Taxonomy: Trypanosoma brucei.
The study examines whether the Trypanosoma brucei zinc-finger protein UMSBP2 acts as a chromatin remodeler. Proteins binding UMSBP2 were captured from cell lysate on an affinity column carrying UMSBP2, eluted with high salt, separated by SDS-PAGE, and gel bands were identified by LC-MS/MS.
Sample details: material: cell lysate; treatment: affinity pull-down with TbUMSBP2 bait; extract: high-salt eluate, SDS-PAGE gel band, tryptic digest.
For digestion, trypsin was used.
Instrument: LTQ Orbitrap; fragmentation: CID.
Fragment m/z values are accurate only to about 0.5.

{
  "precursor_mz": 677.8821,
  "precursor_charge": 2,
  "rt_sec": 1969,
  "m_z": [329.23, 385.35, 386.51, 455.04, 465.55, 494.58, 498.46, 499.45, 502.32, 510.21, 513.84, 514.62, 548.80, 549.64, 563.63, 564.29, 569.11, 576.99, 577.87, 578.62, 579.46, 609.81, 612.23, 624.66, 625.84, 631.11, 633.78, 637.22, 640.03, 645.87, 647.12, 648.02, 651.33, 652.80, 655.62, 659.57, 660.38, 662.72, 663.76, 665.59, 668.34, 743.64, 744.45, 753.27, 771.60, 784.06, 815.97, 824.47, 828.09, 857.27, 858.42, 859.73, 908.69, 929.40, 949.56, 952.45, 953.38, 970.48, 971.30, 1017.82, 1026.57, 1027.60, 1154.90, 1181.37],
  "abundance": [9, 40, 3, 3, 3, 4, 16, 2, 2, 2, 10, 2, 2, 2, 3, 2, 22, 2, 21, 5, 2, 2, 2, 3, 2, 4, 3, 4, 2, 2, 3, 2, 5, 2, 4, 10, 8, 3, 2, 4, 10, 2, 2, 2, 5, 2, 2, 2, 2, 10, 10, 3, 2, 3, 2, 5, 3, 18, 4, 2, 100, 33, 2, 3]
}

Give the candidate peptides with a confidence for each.
- SLQPASC(+57.02)ILPIR, probability 0.99

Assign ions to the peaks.
385.35 -> y3 +PIR, 498.46 -> y4 +L, 771.60 -> y6 +C(+57.02)I, 858.42 -> y7 +S, 929.40 -> y8 +A, 1026.57 -> y9 +P, 513.84 -> y9++, 577.87 -> y10++ +Q, 329.23 -> b3 +SLQ, 744.45 -> b7, 857.27 -> b8 +I, 970.48 -> b9 +L, 569.11 -> y10-H2O++, 952.45 -> b9-H2O, 386.51 -> y3 M+1, 499.45 -> y4 M+1, 971.30 -> b9 M+1, 1027.60 -> y9 M+1